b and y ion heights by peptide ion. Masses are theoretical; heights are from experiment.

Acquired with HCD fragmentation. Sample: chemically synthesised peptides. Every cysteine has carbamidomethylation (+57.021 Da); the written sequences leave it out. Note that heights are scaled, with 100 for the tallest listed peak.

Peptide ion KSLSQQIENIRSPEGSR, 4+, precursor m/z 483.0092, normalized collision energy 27
  175.119; 3 = y1
  272.658; 3 = b5^2
  273.138; 1 = y5^2
  319.172; 5 = y3
  329.218; 3 = b3
  336.687; 7 = b6^2
  394.704; 5 = y7^2
  416.250; 3 = b4
  451.246; 6 = y8^2
  457.751; 2 = b8^2
  508.268; 38 = y9^2
  544.309; 10 = b5
  572.789; 100 = y10^2
  629.331; 37 = y11^2
  632.300; 3 = y6
  672.367; 22 = b6
  693.360; 11 = y12^2
  785.452; 4 = b7

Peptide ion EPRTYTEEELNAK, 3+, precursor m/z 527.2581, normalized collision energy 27
  147.113; 7 = y1
  218.150; 12 = y2
  332.193; 18 = y3
  352.185; 3 = y6^2
  416.706; 2 = y7^2
  445.277; 41 = y4
  467.230; 9 = y8^2
  574.320; 63 = y5
  647.315; 10 = b5
  703.362; 100 = y6
  725.862; 3 = y12^2
  748.362; 9 = b6
  832.405; 52 = y7
  877.405; 8 = b7
  933.452; 10 = y8

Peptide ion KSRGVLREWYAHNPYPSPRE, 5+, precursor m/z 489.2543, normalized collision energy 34
  148.060; 23 = y1
  293.153; 6 = y5^2
  304.162; 2 = y2
  374.685; 1 = y6^2
  401.214; 11 = y3
  423.211; 2 = y7^2
  449.582; 2 = b11^3
  488.246; 9 = y4
  495.269; 29 = b12^3
  533.283; 47 = b13^3
  556.820; 1 = b9^2
  565.634; 5 = b14^3
  585.299; 100 = y5
  638.352; 5 = b10^2
  673.870; 30 = b11^2
  742.399; 11 = b12^2
  748.362; 3 = y6
  799.421; 5 = b13^2
  845.415; 4 = y7